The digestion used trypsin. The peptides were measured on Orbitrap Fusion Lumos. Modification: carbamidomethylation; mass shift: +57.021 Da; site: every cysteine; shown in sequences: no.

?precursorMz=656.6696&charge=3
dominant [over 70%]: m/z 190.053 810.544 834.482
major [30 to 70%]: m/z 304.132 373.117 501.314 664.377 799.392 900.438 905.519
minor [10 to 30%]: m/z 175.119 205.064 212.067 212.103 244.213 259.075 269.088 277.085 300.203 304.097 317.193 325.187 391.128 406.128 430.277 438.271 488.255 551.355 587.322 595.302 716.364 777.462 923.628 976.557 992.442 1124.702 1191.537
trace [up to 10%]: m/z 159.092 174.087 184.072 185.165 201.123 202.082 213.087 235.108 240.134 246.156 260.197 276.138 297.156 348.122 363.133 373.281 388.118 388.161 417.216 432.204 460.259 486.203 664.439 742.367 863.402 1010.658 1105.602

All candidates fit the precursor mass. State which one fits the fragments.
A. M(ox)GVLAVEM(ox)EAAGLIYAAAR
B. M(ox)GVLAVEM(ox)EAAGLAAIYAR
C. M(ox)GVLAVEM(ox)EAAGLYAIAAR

C, M(ox)GVLAVEM(ox)EAAGLYAIAAR. Count the b and y ions that match: 18 for A, 17 for B and 20 for C.

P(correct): 99%
Annotated peaks: y1 175.119 | y2 246.156 | y3 317.193 | y4 430.277 | y5 501.314 | y6 664.377 | y7 777.462 | y8 834.482 | y9 905.519 | y10 976.557 | y11 1105.602 | b2 205.064 | b3 304.132 | b4 417.216 | b5 488.255 | b6 587.322 | b7 716.364 | b8 863.402 | b9 992.442 | b12 1191.537 | b3-CH4SO 240.134 | a3 276.138 | a5 460.259 | internal YA 235.108 | internal EM(ox)-H2O 259.075 | internal EM(ox) 277.085 | internal M(ox)EA 348.122 | internal EM(ox)E-H2O 388.118 | internal EM(ox)E 406.128